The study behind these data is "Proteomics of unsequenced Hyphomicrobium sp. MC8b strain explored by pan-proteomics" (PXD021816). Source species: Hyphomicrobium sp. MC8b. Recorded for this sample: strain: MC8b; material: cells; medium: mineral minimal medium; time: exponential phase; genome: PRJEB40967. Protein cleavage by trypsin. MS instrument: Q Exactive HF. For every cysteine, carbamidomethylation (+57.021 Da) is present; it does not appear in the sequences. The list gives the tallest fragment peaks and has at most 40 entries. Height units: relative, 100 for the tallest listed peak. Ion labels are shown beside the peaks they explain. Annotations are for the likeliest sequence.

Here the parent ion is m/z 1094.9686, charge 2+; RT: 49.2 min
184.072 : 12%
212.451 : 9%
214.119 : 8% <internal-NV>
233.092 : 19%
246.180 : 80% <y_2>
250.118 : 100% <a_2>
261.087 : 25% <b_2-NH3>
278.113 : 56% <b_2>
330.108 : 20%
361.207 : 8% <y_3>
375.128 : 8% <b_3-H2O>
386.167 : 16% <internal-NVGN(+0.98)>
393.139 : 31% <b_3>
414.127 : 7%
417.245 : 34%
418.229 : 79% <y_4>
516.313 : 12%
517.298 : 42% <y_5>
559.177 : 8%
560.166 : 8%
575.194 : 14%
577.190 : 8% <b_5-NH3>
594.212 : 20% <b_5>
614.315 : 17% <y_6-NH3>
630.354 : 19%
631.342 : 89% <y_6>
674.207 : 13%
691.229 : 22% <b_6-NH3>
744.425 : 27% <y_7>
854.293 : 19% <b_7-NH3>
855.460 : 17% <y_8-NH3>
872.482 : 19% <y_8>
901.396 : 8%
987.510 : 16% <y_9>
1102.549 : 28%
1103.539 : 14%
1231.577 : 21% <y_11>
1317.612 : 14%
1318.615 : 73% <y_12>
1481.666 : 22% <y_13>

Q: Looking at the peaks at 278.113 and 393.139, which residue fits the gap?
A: A difference of 115.026 is observed; it matches aspartate (D), residue mass 115.027.

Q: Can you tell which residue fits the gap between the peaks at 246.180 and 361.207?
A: A gap of 115.027 fits asparagine (N) with deamidation, residue mass 115.027.

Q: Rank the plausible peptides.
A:
- NYDSNNYSEDDQINVGN(+0.98)VK - very strong, 99%

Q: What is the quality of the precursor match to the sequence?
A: Since the calculated m/z is 1094.9669, the error works out to +1.6 ppm.

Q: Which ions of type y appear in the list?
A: y2, y3, y4, y5, y6, y7, y8, y9, y11, y12 and y13.